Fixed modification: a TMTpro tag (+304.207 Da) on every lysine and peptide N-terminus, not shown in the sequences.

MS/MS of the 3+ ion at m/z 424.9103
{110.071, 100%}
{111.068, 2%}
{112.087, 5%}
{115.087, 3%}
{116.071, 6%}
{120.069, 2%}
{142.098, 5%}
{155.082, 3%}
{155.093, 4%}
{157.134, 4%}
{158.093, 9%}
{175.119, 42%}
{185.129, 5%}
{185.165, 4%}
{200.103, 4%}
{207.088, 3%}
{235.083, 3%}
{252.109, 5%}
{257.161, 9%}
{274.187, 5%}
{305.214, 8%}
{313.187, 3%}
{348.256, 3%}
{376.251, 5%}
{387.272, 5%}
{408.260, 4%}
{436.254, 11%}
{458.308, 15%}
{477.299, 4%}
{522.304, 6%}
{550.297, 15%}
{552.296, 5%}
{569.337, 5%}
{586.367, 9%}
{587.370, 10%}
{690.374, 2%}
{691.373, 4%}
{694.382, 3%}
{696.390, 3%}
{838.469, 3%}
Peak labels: y1 = 175.119; y2 = 274.187; y3 = 387.272; y4 = 458.308; y5 = 586.367; b1 = 436.254; b2 = 550.297; y1-NH3 = 158.093; y2-NH3 = 257.161; y5-NH3 = 569.337; a1 = 408.260; a2 = 522.304; int AL-CO = 157.134; int AL = 185.129; int QA = 200.103; int NH = 252.109; int QAL = 313.187; immonium H = 110.071; immonium R-NH3 = 112.087; whole tag = 305.214
Top hit: MNHQALVR - 99%
Monoisotopic mass: 1271.7093 Da
Intensity explained: 77%
Backbone bonds with an ion: 7 of 7
Source protein: Golgi-resident adenosine 3',5'-bisphosphate 3'-phosphatase (BPNT2, Q9NX62)
Protein positions: 341-348
Species: Homo sapiens

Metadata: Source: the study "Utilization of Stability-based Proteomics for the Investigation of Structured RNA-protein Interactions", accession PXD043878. The sample analysed here came from Homo sapiens. Sample conditions: strain: LNCaP; material: nuclear lysate. Enzymatic digestion was performed using trypsin. Instrument: Orbitrap Exploris 480, HCD.